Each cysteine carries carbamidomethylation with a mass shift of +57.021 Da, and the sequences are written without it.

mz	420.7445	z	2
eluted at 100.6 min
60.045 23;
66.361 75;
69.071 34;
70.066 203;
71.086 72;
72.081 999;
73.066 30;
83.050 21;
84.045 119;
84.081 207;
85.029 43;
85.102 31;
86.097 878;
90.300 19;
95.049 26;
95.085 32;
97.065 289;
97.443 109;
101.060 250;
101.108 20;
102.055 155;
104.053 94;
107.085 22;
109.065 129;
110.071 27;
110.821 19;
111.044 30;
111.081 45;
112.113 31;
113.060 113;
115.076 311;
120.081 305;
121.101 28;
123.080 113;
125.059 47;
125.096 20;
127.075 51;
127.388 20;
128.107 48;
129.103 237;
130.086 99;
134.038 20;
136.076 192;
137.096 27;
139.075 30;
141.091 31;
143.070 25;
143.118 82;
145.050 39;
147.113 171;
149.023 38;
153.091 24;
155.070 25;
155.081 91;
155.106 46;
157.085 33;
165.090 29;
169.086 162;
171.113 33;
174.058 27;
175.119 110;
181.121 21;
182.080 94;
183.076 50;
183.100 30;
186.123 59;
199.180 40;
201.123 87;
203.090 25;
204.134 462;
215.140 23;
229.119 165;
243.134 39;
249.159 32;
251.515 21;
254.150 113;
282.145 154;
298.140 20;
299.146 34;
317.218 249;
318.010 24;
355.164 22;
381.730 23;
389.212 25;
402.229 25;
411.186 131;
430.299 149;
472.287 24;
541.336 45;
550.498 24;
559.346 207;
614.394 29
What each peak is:
ion	m/z
y1 +K	147.113
y2 +G	204.134
y3 +L	317.218
y4 +L	430.299
y5 +E	559.346
b2 +[Gln->pyro-Glu]-QA	183.076
b3 +V	282.145
b4 +E	411.186
y1-H2O	129.103
y1-NH3	130.086
y2-H2O	186.123
y5-H2O	541.336
a1	84.045
a2	155.081
a3	254.150
internal AV-CO	143.118
internal AV	171.113
internal VE-CO	201.123
internal EL-CO	215.140
internal VE	229.119
internal EL	243.134
V immonium	72.081
K-NH3 immonium	84.081
L/I immonium	86.097
K immonium	101.108
E immonium	102.055
Putative peptide: [Gln->pyro-Glu]-QAVELLGK
Confidence: high
Modified residues: cyclisation to pyroglutamate on the N-terminus | Mass error: -1.0 ppm | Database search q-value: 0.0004 | Neutral mass: 839.474 Da

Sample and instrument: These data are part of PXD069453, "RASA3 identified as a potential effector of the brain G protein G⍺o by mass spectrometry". Taxonomy: Mus musculus. The study asks whether activated Gαo directly binds effector proteins in the brain. Gαo complexes were immunopurified from mouse brain lysates pretreated with GDP or GTPγS, with control IgG immunoprecipitations as negative controls, in triplicate, and analysed by LC-MS/MS to find proteins enriched with active Gαo. Sample conditions: material: whole brain lysate immunoprecipitate; treatment: anti-Gαo IP, GDP; dose: 100 µM nucleotide; extract: gel plug in-gel tryptic digest. The digesting enzyme was trypsin. Instrument used: Q Exactive Plus. Fragmentation used: HCD.